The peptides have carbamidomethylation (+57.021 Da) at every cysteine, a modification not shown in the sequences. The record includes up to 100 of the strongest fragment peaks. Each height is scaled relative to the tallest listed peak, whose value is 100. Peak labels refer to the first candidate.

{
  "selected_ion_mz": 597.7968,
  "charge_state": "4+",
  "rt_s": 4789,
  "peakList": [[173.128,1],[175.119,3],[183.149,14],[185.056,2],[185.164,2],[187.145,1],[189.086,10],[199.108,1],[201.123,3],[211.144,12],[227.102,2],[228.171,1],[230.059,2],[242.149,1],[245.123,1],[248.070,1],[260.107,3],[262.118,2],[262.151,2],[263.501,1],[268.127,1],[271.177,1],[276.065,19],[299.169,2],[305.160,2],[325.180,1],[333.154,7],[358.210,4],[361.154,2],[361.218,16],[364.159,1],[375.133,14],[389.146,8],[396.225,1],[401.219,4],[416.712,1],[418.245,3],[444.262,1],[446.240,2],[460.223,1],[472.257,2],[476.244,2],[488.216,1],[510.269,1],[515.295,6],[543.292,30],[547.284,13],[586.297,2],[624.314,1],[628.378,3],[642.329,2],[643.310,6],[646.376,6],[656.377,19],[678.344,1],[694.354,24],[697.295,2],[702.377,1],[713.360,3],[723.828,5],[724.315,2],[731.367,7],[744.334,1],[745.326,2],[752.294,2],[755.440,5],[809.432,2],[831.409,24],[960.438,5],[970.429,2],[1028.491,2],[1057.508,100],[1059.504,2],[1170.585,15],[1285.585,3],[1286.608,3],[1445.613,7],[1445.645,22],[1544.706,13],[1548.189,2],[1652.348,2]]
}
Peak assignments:
- 175.12: y1+
- 183.15: internal PL-CO
- 189.09: b2+
- 199.11: internal TP
- 211.14: internal PL
- 227.10: internal PE
- 242.15: internal GAI
- 245.12: y2-NH3+
- 248.07: internal CD-CO
- 260.11: internal VC
- 262.12: internal FGG
- 262.15: y2+
- 268.13: b3-H2O+
- 276.07: internal CD
- 299.17: internal GGAI
- 333.15: internal FGGA
- 358.21: internal PLF
- 361.22: y3+
- 364.16: internal PEH
- 375.13: internal VCD
- 389.15: internal CDL
- 472.26: internal PLFGG
- 476.24: y4+
- 488.22: internal IVCD
- 543.29: internal PLFGGA
- 547.28: y5+
- 642.33: b7-H2O+
- 643.31: y11++
- 694.35: y6+
- 697.30: internal PEHFAD
- 713.36: b8-H2O+
- 731.37: b8+
- 831.41: y7+
- 960.44: y8+
- 1057.51: y9+
- 1170.59: y10+
- 1445.65: y12+
- 1544.71: y13+
Peptide call: STPLFGGAIVCDLPEHFADVSR
Confidence in the match: 99%
Mods: only the fixed ones | Monoisotopic mass: 2387.1580 Da | Precursor mass error: +0.0 ppm | Bond coverage: 15 of 21 | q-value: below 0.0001 | Source protein: Ran guanine nucleotide release factor (SMACR_05916, A0A8S8ZTW3) | Organism: Sordaria macrospora | Measured neutral mass: 2387.158 Da

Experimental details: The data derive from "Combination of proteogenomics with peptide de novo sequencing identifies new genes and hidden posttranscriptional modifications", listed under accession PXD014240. Taxonomy: Sordaria macrospora. Sample conditions: strain: R19027 (wild type); genotype: wild type; genome: PRJNA391581; material: mycelium; time: 7 days; medium: BMM liquid medium; method: trypsin digestion, pH 8. Enzyme: trypsin.